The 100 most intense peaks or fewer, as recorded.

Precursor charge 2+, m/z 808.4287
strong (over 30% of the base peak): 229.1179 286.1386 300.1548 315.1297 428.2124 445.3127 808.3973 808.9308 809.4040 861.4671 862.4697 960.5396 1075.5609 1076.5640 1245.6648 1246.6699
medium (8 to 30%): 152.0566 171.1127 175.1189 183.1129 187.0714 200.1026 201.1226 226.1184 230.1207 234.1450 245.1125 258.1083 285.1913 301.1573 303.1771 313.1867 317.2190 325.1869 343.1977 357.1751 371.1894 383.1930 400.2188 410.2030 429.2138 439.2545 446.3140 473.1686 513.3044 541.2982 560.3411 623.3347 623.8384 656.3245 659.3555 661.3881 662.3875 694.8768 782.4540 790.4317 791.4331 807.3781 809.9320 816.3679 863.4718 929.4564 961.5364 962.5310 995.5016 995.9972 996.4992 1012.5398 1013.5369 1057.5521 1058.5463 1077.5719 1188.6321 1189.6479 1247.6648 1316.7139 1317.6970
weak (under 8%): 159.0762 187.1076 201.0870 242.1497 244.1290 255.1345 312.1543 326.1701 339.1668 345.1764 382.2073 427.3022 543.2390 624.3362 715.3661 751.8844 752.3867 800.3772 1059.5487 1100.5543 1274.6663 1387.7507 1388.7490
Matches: {"LDAAGIDVAETDKGLK": "99%"}
Mods: none | Precursor mass error: -2.2 ppm | Matched intensity: 68% | Bond coverage: 13 of 15 | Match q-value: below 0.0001 | Organism: Ruegeria pomeroyi | Precursor neutral mass: 1614.843 Da
Interpreted peaks:
ion	m/z
int. DA-CO	159.08
int. GI	171.11
int. DA	187.07
int. AAG	200.10
int. AE	201.09
a2	201.12
b2	229.12
b2 M+1	230.12
int. AGI	242.15
int. DK	244.13
int. DAA	258.11
int. GID	286.14
b3	300.15
b3 M+1	301.16
int. AAGI	313.19
int. DAAG	315.13
y3	317.22
a4	343.20
int. TDK	345.18
int. AGID	357.18
b4	371.19
a5	400.22
b5-H2O	410.20
y4-H2O	427.30
b5	428.21
b5 M+1	429.21
y4	445.31
y4 M+1	446.31
a6	513.30
b6	541.30
y5	560.34
y12²⁺	623.33
b7	656.32
y6	661.39
y6 M+1	662.39
y15²⁺	751.88
y15²⁺ M+1	752.39
y7	790.43
y7 M+1	791.43
y8	861.47
y8 M+1	862.47
y8 M+2	863.47
y9	960.54
y9 M+1	961.54
y10-H2O	1057.55
y10-H2O M+1	1058.55
y10-H2O M+2	1059.55
y10	1075.56
y10 M+1	1076.56
y10 M+2	1077.57
y11	1188.63
y12	1245.66
y12 M+1	1246.67
y12 M+2	1247.66
y13	1316.71
y14	1387.75
y14 M+1	1388.75

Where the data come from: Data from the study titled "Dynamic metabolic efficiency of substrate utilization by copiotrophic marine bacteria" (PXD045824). The study's record names Alteromonas macleodii and Ruegeria pomeroyi DSS-3. Recorded for this sample: strain: DSS-3; material: cells; medium: glucose + acetate. Peptides were generated by digestion with trypsin. Acquired on Orbitrap Fusion.